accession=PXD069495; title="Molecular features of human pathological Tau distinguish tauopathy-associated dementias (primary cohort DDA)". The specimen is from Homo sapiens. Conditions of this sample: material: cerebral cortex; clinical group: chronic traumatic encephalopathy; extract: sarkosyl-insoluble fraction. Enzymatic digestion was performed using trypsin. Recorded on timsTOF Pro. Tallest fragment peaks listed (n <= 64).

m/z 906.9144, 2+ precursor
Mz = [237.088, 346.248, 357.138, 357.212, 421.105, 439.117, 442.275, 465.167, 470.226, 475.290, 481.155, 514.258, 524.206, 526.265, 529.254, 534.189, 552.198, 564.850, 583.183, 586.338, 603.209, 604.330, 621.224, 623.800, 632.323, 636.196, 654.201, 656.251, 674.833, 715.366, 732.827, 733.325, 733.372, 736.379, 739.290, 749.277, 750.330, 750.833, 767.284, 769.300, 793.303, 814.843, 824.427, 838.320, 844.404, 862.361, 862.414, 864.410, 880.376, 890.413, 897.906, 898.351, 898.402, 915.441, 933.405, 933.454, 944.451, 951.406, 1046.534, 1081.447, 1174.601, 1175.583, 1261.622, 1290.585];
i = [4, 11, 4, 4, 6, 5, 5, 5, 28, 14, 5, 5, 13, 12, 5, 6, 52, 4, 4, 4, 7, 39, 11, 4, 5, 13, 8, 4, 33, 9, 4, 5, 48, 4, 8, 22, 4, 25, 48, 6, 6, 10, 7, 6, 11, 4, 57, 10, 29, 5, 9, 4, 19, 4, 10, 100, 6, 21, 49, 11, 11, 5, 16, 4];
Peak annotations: y8 = 933.454 | y7 = 862.414 | b5 = 552.198 | y9 = 1046.534 | b7 = 767.284 | y6 = 733.372 | y5 = 604.330 | y12++ = 674.833 | b8 = 880.376 | b7-H2O = 749.277 | b9 = 951.406 | prec-NH3++ = 898.402 | y11 = 1261.622 | y4 = 475.290 | a5 = 524.206 | y3 = 346.248 | y7-H2O = 844.404 | y10 = 1174.601 | b6-H2O = 621.224 | b9-H2O = 933.405 | y14++ = 814.843 | prec-H2O++ = 897.906 | y6-H2O = 715.366 | a7 = 739.290 | b5-H2O = 534.189 | b4 = 465.167 | y13++ = 750.330 | y8-H2O = 915.441 | b8-H2O = 862.361
Sequences that fit: {"IAEC(+47.98)SSQLAEEEEKAK": "90%"}
PTMs: trioxidation on C4; Formula: C72H121N19O33S; Monoisotopic mass: 1811.8095 Da; Precursor mass error: +2.6 ppm; Bonds covered: 12 of 15; Protein match: Myosin-10 (MYH10, P35580); Species: Homo sapiens; Order taken from the database: I1-A2, K14-K16